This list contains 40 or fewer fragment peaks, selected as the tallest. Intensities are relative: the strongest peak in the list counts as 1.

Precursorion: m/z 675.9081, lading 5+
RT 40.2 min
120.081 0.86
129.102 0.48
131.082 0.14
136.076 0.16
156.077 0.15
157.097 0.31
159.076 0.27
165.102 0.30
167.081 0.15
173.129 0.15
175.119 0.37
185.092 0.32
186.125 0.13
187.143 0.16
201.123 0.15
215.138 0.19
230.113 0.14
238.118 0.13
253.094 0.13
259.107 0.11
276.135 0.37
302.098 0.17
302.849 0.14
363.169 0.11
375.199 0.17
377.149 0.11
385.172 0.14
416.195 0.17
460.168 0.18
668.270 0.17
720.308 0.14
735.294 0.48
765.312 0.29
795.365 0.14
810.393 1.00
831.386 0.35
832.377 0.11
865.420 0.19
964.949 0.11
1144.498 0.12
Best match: FQSAADDVASPSAEAGHDPAPTRHEPETEAER
Confidence in the match: fairly confident, 90%
Other contenders: none
Mods: none
Chemical formula: C140H211N43O55
Bond coverage: 9 of 31
Observed mass: 3374.504 Da
Stretches of unproven order: F1-Q2, A4-D7, V8-S10, P11-A15, G16-D18, P19-E25, P26-E29, A30-E31
Fragment assignments:
m/z 120.08: imm. F
m/z 131.08: int SA-CO
m/z 157.10: int SP-CO
m/z 159.08: int SA
m/z 167.08: int SP-H2O
m/z 175.12: y1
m/z 185.09: int SP
m/z 230.11: int SAA
m/z 253.09: int HD
m/z 259.11: b2-NH3
m/z 276.14: b2
m/z 302.10: int ADD
m/z 363.17: b3
m/z 375.20: y3
m/z 385.17: int PSAE
m/z 416.20: y7²⁺
m/z 735.29: b7
m/z 795.37: y22³⁺
m/z 810.39: y14²⁺
m/z 831.39: y7
m/z 964.95: y17²⁺

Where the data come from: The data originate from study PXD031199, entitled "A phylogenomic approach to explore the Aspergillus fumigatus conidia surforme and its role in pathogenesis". Sample conditions: material: conidial surface peptides (trypsin shaving); medium: potato dextrose agar. The protease here was trypsin. Spectrometer: Q Exactive HF.